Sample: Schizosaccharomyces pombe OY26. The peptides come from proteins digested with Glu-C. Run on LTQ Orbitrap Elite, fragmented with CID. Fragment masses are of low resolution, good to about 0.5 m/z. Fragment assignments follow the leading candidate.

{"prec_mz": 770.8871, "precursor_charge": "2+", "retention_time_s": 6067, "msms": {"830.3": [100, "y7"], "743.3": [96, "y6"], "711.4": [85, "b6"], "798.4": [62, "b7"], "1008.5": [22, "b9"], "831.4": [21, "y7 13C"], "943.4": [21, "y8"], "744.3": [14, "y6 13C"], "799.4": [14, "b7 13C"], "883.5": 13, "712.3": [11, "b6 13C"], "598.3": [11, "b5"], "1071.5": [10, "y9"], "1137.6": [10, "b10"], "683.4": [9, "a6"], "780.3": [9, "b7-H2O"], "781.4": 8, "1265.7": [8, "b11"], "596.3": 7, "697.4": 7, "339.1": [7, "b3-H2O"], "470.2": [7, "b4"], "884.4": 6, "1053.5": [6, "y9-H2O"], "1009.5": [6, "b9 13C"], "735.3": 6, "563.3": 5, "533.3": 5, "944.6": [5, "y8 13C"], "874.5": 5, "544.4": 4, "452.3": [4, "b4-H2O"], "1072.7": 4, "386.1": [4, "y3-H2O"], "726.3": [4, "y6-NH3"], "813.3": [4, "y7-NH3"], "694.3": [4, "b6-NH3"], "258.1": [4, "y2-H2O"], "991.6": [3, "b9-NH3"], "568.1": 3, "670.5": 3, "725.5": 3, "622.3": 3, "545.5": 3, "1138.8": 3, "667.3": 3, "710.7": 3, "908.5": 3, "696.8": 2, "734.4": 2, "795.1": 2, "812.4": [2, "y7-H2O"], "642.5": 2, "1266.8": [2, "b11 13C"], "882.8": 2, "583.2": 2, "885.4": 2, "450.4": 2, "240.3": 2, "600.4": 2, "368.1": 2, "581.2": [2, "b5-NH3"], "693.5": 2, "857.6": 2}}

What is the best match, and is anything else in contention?
MQPLQLSPIEQQE 0.99

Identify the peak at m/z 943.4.
The m/z 943.4 peak is y8, meaning the last 8 residues (LSPIEQQE), charge 1+.

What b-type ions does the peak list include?
b4, b5, b6, b7, b9, b10 and b11.